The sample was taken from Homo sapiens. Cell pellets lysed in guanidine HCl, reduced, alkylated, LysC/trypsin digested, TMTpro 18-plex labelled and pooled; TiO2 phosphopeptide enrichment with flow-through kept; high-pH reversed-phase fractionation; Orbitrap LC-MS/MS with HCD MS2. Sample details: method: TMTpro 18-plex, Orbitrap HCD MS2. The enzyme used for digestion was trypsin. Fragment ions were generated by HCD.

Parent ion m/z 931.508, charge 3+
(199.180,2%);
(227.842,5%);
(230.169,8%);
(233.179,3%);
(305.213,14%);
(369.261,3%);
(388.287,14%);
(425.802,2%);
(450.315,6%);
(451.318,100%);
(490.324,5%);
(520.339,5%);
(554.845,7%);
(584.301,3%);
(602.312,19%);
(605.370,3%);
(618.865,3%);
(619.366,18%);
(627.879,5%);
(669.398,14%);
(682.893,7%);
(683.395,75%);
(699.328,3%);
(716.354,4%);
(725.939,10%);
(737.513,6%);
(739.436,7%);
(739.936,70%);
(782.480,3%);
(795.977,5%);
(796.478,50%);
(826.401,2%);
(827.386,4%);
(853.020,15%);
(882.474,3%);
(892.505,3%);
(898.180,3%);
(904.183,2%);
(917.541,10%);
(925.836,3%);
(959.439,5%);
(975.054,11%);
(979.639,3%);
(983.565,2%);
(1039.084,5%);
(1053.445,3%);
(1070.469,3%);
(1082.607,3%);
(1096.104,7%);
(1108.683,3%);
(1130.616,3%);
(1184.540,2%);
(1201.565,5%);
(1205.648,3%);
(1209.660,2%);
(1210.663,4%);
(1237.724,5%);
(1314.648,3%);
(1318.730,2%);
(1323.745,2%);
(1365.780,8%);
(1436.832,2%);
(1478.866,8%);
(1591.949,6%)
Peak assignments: 451.32 (y1); 683.40 (b6++); 739.94 (b7++); 796.48 (b8++); 602.31 (y2); 619.37 (b5++); 853.02 (b9++); 305.21 (intact tag); 975.05 (b11++); 917.54 (b10++); 1365.78 (b6); 1478.87 (b7); 1096.10 (b13++); 554.85 (b4++); 1591.95 (b8); 737.51 (b1); 490.32 (b3++); 959.44 (y5); 1039.08 (b12++); 1237.72 (b5); 1201.57 (y7); 716.35 (y3); 827.39 (y4-NH3); 369.26 (b1++); 699.33 (y3-NH3); 1070.47 (y6-H2O); 1108.68 (b4); 1314.65 (y8); 979.64 (b3); 584.30 (y2-H2O); 925.84 (precursor-NH3+++); 1184.54 (y7-NH3); 826.40 (y4-H2O); 425.80 (b2++)
Top candidate: [+304.2071]-K[+304.2071]LEEEQIILEDQNC[+47.9847]K[+304.2071]
Assignment confidence: probable
Runners-up: none found
Modified residues: a TMTpro tag on the N-terminus, a TMTpro tag on K1, trioxidation on C14 and a TMTpro tag on K15
Monoisotopic mass: 2791.5095 Da
Bond coverage: 14 of 14
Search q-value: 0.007
From protein: Myosin-9 (MYH9, P35579)
Taxon: Homo sapiens
Observed mass: 2791.502 Da
Order not fixed by the main ion series: none